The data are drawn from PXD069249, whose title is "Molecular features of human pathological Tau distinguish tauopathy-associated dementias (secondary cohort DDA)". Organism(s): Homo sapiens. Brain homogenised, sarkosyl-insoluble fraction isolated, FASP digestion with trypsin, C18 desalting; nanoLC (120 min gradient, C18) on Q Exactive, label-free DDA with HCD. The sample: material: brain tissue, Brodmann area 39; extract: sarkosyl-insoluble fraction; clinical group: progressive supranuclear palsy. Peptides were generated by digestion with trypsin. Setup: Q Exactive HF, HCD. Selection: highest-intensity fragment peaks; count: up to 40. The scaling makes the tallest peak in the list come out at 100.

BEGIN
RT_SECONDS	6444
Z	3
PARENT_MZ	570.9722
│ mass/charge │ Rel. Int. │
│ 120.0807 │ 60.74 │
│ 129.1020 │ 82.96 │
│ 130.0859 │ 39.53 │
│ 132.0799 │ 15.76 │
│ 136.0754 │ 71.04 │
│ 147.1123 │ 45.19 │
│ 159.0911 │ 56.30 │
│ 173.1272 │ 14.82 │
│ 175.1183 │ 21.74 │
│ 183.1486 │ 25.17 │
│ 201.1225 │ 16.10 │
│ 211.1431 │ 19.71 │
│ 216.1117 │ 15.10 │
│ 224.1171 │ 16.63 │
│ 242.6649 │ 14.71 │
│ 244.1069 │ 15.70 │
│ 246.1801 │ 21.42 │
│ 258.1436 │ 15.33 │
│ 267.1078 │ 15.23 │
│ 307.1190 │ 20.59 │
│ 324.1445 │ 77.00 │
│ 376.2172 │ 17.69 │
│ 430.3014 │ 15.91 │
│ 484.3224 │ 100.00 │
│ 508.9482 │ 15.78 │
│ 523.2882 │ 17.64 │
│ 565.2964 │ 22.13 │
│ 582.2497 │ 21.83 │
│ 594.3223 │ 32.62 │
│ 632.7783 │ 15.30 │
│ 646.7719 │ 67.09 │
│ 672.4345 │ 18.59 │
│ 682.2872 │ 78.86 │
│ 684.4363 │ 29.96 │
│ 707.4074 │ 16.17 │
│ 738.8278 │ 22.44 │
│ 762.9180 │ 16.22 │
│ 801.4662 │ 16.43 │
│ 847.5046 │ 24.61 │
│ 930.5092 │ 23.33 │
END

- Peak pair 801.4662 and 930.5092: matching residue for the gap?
  The observed gap, 129.0430, agrees with the residue mass of glutamate (E), 129.0426.

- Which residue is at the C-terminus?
  K, that is, lysine.

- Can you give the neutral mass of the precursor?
  The neutral mass is 1709.895 Da, from (m/z − 1.00728) × 3.

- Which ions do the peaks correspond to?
  y1 +K = 147.1123, y2 +V = 246.1801, y4 +AL = 430.3014, y6 +LE = 672.4345, y7 +E = 801.4662, y8 +E = 930.5092, y13 2+ = 762.9180, y13 3+ = 508.9482, b2 +WH = 324.1445, y1-H2O = 129.1020, y1-NH3 = 130.0859, precursor-NH3 3+ = 565.2964, immonium W = 159.0911

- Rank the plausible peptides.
  WHESIKEELEALVK
P(correct): 0.99
Other contenders: none
Likely also present: KGDTFSCMVGHEALPLAFTQK (4+, m/z 570.78): y3 = 376.2172, y4 = 523.2882, y5 = 594.3223, y6 = 707.4074